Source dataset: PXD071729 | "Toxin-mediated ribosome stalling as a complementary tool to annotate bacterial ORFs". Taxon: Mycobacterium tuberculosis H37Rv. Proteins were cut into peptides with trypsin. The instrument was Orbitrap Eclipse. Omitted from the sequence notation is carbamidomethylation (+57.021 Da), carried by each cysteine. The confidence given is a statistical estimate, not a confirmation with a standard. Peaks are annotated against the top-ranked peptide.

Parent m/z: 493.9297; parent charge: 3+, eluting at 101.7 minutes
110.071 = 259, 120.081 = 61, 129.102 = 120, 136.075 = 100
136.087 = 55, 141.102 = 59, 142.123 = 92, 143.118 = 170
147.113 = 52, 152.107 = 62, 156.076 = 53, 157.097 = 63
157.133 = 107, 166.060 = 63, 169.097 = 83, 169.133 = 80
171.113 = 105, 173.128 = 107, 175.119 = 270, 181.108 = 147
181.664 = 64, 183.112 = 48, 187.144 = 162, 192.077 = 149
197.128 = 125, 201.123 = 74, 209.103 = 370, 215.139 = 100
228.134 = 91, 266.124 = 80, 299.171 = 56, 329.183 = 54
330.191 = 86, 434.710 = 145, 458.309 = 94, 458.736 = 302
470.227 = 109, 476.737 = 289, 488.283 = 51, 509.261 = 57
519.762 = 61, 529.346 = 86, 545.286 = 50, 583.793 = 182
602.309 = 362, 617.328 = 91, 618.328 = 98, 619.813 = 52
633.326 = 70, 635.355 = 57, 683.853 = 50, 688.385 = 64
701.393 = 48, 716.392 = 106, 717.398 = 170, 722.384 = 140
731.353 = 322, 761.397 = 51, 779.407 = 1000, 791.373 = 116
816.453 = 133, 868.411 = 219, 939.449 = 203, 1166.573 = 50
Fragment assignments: 175.119 [y1 +R]; 545.286 [y5]; 602.309 [y6 +G]; 731.353 [y7 +E]; 868.411 [y8 +H]; 434.710 [y8++]; 939.449 [y9 +A]; 470.227 [y9++]; 519.762 [y10++ +V]; 1166.573 [y12 +GA]; 583.793 [y12++]; 633.326 [y13++ +V]; 683.853 [y14++ +T]; 215.139 [b2 +LT]; 197.128 [b2-H2O]; 187.144 [a2]; 228.134 [VGA internal]; 299.171 [GAVA internal]; 329.183 [TVGA internal]; 110.071 [imm H]
Best hit: LTVGAVAHEGPMAAR (prob. 99%)
Modified residues: none | Formula: C63H106N20O19S | Calculated monoisotopic mass: 1478.7664 Da | Intensity explained: 35% | Organism: Mycobacterium tuberculosis | Residues whose order the peaks leave open: G4-A5, P11-A14
Likely co-fragmented peptide: AHGSALFER, charge 2, m/z 494.26; its peaks: 209.103 [b2]; 266.124 [b3]; 635.355 [y5]; 722.384 [y6]; 779.407 [y7]